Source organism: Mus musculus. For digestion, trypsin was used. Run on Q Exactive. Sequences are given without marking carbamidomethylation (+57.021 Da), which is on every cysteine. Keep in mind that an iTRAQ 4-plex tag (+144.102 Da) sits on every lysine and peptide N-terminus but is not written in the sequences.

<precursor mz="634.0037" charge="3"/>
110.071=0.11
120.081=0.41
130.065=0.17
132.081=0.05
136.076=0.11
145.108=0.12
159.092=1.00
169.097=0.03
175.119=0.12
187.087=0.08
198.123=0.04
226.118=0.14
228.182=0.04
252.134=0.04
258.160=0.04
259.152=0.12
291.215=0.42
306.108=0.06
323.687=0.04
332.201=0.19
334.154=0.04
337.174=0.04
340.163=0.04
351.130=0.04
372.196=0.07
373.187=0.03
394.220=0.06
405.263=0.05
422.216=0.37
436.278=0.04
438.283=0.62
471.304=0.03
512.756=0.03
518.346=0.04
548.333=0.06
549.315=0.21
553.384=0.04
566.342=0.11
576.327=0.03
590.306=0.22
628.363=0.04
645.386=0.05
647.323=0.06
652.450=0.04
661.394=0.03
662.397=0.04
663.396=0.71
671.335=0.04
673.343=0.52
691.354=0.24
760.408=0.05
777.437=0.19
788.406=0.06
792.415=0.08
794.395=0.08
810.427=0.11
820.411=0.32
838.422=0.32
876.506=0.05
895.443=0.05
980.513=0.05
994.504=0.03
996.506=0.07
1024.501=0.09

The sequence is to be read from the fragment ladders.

The neutral mass of the precursor (m/z 634.0037, 3+) is 1898.989 Da.

From a start of water plus a proton (19.018), the y ions read from the C-terminal end:
y1 291.215: +272.197 = K(+144.10)
y2 438.283: +147.068 = F
y3 566.342: +128.059 = Q
y4 663.396: +97.054 = P
y5 777.437: +114.041 = N
y6 876.506: +99.069 = V
From the final y ion to the full peptide (MH+): 1023.49 = an unassigned stretch

Reading from the N-terminal end, the b series starts at a proton (1.007):
b1 259.152: +258.145 = N with the terminal +144.10
b2 422.216: +163.064 = Y
b4 590.306: +168.090 = a mass that would fit A + P
b5 691.354: +101.048 = T
b6 838.422: +147.068 = F
b7 1024.501: +186.079 = W

Sequence with mass gaps: NY(168.090 Da)TFWVNPQFK.

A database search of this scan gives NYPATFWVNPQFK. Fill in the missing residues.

The gap of 168.090 is PA, calculated 168.090.
The whole peptide comes to 1898.992 Da, against 1898.989 measured.

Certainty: 99%
Assignments: y1 = 291.215, y2 = 438.283, y3 = 566.342, y4 = 663.396, y4++ = 332.201, y5 = 777.437, y6 = 876.506, b1 = 259.152, b2 = 422.216, b4 = 590.306, b5 = 691.354, b6 = 838.422, b7 = 1024.501, y3-H2O = 548.333, y3-NH3 = 549.315, y4-H2O = 645.386, y4-NH3++ = 323.687, y5-NH3 = 760.408, b5-H2O = 673.343, b6-H2O = 820.411, a2 = 394.220, a6 = 810.427, a7 = 996.506, PA internal = 169.097, PQ-CO internal = 198.123, PQ internal = 226.118, FW internal = 334.154, NPQ internal = 340.163, PQF internal = 373.187, imm F = 120.081, imm Y = 136.076, imm W = 159.092, whole tag = 145.108